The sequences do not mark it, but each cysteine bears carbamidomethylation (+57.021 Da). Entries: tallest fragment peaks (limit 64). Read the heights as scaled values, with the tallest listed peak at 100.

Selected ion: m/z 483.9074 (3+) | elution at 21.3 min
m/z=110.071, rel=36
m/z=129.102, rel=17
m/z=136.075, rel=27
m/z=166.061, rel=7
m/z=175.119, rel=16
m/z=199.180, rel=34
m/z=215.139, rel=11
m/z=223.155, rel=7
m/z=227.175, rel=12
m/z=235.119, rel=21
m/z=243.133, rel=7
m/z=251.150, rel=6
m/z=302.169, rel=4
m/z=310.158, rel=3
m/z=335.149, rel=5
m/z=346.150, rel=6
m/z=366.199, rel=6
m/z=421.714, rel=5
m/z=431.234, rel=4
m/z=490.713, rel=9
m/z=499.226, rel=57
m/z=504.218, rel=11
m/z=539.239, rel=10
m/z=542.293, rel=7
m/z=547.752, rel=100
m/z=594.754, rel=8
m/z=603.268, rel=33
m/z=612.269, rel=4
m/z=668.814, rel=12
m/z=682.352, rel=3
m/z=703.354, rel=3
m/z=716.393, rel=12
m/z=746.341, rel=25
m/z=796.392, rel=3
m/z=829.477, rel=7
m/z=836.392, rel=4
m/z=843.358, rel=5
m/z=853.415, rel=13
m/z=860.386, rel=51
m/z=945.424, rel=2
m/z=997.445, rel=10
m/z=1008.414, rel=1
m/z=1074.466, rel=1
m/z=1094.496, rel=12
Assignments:
110.071: H immonium
175.119: y1
199.180: a2
215.139: internal LE-CO
227.175: b2
235.119: internal PH
243.133: internal LE
335.149: y2
490.713: y6-NH3++
499.226: y6++
539.239: y7-NH3++
547.752: y7++
603.268: y8-H2O++
612.269: y8++
668.814: y9++
746.341: y4
843.358: y5-NH3
860.386: y5
997.445: y6
1094.496: y7
Proposed sequence: ILEPHNGK[Biotin]CR, 85%
Modifications: biotinylation on K8
Matched intensity: 74%
Cleavages seen: 8 of 9
From protein: Tyrosine-protein phosphatase non-receptor type 1 (PTPN1, P18031)
Measured neutral mass: 1448.700 Da
Order not shown by the fragments: G7-K8

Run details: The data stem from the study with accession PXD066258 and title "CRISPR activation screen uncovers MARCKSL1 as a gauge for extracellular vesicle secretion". Species sampled: Homo sapiens. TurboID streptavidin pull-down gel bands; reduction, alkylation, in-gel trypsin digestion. The proteins were cleaved with trypsin. Fragmented by HCD.